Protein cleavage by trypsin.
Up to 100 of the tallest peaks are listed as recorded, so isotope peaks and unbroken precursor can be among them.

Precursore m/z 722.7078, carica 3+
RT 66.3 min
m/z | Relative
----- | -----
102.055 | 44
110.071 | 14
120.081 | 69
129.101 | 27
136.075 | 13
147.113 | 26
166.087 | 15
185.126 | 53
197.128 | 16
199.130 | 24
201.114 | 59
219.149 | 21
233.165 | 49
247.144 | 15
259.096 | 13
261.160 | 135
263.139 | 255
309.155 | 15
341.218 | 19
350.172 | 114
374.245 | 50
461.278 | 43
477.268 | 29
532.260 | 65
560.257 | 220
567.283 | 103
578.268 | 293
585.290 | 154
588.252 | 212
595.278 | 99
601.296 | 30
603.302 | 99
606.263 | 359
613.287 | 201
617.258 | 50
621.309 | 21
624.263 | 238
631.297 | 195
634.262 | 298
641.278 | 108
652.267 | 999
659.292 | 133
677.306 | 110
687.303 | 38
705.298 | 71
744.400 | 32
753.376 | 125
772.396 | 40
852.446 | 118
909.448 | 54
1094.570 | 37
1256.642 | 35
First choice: VFGLNNVQAEELVEFSSGVK
Certainty: 90%
Could also be: -
Elemental formula: C97H152N24O32
Theoretical neutral mass: 2165.1004 Da
Matched intensity: 11%
Bonds covered: 7 of 19
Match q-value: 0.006
Precursor neutral mass: 2165.102 Da
Peak identities: immonium E at 102.055 | immonium F at 120.081 | y1-H2O at 129.101 | y1 at 147.113 | a2 at 219.149 | b2 at 247.144 | y5 at 477.268 | y11-H2O 2+ at 603.302 | b7 at 744.400 | y7 at 753.376 | y8 at 852.446 | y10 at 1094.570